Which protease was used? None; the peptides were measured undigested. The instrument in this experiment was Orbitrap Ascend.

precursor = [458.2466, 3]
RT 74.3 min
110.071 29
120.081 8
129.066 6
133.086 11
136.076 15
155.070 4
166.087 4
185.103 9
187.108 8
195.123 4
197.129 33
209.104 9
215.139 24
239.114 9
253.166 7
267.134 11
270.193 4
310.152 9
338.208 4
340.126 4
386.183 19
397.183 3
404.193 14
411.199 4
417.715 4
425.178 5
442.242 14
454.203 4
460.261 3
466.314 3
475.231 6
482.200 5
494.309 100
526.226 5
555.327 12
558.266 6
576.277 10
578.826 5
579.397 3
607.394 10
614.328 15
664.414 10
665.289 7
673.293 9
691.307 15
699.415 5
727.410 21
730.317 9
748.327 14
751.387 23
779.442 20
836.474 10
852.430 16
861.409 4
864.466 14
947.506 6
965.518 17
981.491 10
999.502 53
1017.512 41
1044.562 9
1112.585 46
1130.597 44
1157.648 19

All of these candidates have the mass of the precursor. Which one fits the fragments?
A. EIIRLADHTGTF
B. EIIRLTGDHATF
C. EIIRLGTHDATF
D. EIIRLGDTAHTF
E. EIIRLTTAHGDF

Option D. The matched b and y ions number 6 for A, 7 for B, 7 for C, 10 for D and 5 for E.

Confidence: secure
Marked peaks:
166.087: y1
267.134: y2
404.193: y3
475.231: y4
576.277: y5
691.307: y6
748.327: y7
861.409: y8
1017.512: y9
1130.597: y10
386.183: y3-H2O
558.266: y5-H2O
673.293: y6-H2O
730.317: y7-H2O
999.502: y9-H2O
1112.585: y10-H2O
338.208: b3-H2O
494.309: b4-H2O
607.394: b5-H2O
664.414: b6-H2O
779.442: b7-H2O
215.139: a2
209.104: AH internal
239.114: HT internal
270.193: IR internal
310.152: TAH internal
411.199: TAHT internal
425.178: DTAH internal
442.242: RLGD internal
110.071: imm(H)
120.081: imm(F)